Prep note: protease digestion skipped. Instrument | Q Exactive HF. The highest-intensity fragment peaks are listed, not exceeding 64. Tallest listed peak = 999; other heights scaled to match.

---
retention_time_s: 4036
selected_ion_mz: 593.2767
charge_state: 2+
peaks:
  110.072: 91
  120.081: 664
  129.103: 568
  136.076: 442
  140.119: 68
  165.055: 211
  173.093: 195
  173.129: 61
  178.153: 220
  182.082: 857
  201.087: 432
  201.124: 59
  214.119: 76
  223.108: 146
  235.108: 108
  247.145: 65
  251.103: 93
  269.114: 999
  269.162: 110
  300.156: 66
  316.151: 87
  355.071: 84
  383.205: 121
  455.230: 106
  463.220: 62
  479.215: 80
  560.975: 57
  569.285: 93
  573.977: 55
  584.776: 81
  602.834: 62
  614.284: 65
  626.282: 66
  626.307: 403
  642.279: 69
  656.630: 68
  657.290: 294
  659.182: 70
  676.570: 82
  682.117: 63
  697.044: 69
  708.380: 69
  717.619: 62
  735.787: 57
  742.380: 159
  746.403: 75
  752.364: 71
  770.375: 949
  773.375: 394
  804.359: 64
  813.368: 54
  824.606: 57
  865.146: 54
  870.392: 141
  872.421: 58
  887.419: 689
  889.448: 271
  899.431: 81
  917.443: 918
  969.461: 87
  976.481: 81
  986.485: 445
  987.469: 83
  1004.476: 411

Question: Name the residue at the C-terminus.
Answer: Tyrosine (Y)

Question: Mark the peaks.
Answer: 182.082 (y1), 269.114 (y2), 455.230 (b3), 657.290 (b5), 770.375 (b6), 917.443 (b7), 1004.476 (b8), 251.103 (y2-H2O), 626.282 (y5-H2O), 752.364 (b6-H2O), 899.431 (b7-H2O), 742.380 (a6), 889.448 (a7), 976.481 (a8), 235.108 (FS internal), 316.151 (SDL internal), 463.220 (SDLF internal), 479.215 (YSDL internal), 120.081 (imm(F)), 136.076 (imm(Y))

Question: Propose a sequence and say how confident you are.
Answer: KYYSDLFSY
ID confidence: 0.99
Other contenders: none

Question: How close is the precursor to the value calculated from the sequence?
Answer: Using the theoretical m/z of 593.2768, one obtains an error of -0.1 ppm.